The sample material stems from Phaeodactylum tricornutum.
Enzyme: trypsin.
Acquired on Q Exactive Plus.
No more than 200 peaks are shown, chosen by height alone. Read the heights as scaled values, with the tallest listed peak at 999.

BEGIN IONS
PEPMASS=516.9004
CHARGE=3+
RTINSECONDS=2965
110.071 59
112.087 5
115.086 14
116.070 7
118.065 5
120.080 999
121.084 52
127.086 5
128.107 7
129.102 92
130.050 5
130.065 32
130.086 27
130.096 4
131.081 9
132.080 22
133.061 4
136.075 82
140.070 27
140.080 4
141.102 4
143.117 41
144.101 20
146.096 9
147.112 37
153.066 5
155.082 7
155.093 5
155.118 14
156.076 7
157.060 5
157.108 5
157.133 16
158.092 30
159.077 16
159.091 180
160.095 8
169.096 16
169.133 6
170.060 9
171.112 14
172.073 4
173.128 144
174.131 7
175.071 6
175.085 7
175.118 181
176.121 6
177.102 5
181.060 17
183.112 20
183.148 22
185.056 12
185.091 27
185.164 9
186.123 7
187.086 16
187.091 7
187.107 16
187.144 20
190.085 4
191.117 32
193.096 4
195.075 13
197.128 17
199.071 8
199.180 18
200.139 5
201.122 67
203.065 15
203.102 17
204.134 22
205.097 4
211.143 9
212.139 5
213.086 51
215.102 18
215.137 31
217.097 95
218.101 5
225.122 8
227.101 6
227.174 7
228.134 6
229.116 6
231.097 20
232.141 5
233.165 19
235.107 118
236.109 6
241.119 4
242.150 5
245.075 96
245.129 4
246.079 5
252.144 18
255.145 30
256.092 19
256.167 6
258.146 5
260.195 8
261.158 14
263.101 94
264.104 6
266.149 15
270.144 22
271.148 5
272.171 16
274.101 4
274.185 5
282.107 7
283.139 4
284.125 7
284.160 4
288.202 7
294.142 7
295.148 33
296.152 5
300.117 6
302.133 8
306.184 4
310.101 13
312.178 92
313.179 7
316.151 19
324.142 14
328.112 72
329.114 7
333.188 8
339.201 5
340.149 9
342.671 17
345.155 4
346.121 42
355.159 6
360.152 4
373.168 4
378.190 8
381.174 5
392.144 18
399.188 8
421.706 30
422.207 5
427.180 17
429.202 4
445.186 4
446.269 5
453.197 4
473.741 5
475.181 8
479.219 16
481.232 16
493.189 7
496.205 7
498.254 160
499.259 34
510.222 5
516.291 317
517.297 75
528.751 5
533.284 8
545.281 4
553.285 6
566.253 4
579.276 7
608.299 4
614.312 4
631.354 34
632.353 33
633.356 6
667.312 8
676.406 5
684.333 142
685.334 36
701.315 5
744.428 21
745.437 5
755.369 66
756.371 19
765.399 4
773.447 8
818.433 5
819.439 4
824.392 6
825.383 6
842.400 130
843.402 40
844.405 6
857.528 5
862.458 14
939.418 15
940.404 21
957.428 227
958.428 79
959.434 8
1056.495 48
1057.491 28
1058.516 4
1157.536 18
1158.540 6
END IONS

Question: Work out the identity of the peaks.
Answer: 175.12 is y1 +R, 312.18 is y2 +H, 498.25 is y3 +W, 684.33 is y4 +W, 342.67 is y4++, 755.37 is y5 +A, 378.19 is y5++, 842.40 is y6 +S, 421.71 is y6++, 957.43 is y7 +D, 479.22 is y7++, 1056.50 is y8 +V, 528.75 is y8++, 1157.54 is y9 +T, 579.28 is y9++, 701.32 is y11++ +DE, 263.10 is b2 +FD, 392.14 is b3 +E, 493.19 is b4 +T, 157.11 is y1-H2O, 158.09 is y1-NH3, 295.15 is y2-NH3, 481.23 is y3-NH3, 241.12 is y3-NH3++, 667.31 is y4-NH3, 824.39 is y6-H2O, 939.42 is y7-H2O, 940.40 is y7-NH3, 475.18 is b4-H2O, 235.11 is a2, 131.08 is internal SA-CO, 159.08 is internal SA, 173.13 is internal TV-CO, 175.07 is internal DS-CO, 183.11 is internal TV-H2O, 185.06 is internal DS-H2O, 187.11 is internal VD-CO, 201.12 is internal TV, 203.07 is internal DS, 203.10 is internal ET-CO, 213.09 is internal ET-H2O, 215.10 is internal VD, 231.10 is internal ET, 245.08 is internal DE, 256.09 is internal DSA-H2O, 274.10 is internal DSA, 284.13 is internal VDS-H2O, 296.15 is internal WH-CO, 302.13 is internal VDS, 316.15 is internal TVD, 324.14 is internal WH, 328.11 is internal DET-H2O, 345.16 is internal SAW, 346.12 is internal DET, 373.17 is internal VDSA, 510.22 is internal WWH, 110.07 is immonium H, 112.09 is immonium R-NH3, 120.08 is immonium F, 159.09 is immonium W, 121.08 is immonium F 13C, 160.10 is immonium W 13C, 174.13 is internal TV-CO 13C, 176.12 is y1 13C, 236.11 is a2 13C, 246.08 is internal DE 13C, 264.10 is b2 13C, 313.18 is y2 13C, 329.11 is internal DET-H2O 13C, 422.21 is y6++ 13C, 499.26 is y3 13C, 685.33 is y4 13C, 756.37 is y5 13C, 843.40 is y6 13C, 844.41 is y6 13C2, 958.43 is y7 13C, 959.43 is y7 13C2, 1057.49 is y8 13C, 1158.54 is y9 13C

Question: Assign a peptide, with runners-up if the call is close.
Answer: FDETVDSAWWHR - secure

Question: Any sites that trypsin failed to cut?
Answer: The peptide contains none.

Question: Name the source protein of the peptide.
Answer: Uncharacterized protein (PHATRDRAFT_43302, B7FRT1), residues 412 to 423.

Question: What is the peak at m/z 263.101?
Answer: Peak at m/z 263.101, assigned b2: the first 2 residues (FD), charge 1+.